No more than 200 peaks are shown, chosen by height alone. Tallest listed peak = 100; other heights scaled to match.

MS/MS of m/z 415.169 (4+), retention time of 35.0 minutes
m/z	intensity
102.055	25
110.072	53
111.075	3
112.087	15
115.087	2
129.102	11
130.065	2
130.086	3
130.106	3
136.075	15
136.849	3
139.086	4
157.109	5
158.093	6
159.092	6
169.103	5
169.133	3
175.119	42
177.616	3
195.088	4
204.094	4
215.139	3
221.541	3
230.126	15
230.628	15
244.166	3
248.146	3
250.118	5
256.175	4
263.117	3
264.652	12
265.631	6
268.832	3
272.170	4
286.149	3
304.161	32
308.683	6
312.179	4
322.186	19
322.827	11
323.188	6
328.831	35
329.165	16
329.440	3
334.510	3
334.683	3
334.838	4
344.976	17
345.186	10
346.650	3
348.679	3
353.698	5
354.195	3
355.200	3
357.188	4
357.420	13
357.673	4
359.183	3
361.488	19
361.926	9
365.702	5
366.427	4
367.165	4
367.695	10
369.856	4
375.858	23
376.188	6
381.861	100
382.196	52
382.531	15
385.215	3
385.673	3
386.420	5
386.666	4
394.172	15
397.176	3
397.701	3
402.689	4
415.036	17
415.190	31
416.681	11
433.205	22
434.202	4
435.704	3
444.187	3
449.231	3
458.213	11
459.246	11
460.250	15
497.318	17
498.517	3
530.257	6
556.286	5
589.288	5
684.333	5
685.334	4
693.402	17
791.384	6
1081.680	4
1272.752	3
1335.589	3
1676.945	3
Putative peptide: KRS[+79.9663]WGHES[+79.9663]PEER, probability 0.99
Modifications: phosphorylation on S3 and phosphorylation on S8 | Elemental formula: C63H98N22O27P2 | Bond coverage: 4 of 11 | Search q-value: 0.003 | Order not fixed by the main ion series: K1-S8
Peak identities:
  110.072 immonium H
  175.119 y1
  304.161 y2
  415.190 y3-H2O
  102.055 immonium E
  433.205 y3
  112.087 immonium R-NH3
  367.695 b6-H3PO4²⁺
  159.092 immonium W
  530.257 y4
  158.093 y1-NH3
  265.631 y4²⁺
  157.109 y1-H2O
  286.149 y2-H2O
  177.616 b3-H3PO4²⁺
  111.075 immonium H+i

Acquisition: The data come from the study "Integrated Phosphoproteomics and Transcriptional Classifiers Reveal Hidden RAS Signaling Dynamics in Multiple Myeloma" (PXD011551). Sample source (organism): Homo sapiens. Sample conditions: health: multiple myeloma; strain: AMO-1; extract: phosphopeptide enrichment (Fe3+-IMAC). Proteolytic enzyme: trypsin. The measurements used Q Exactive Plus as the mass spectrometer and HCD for fragmentation.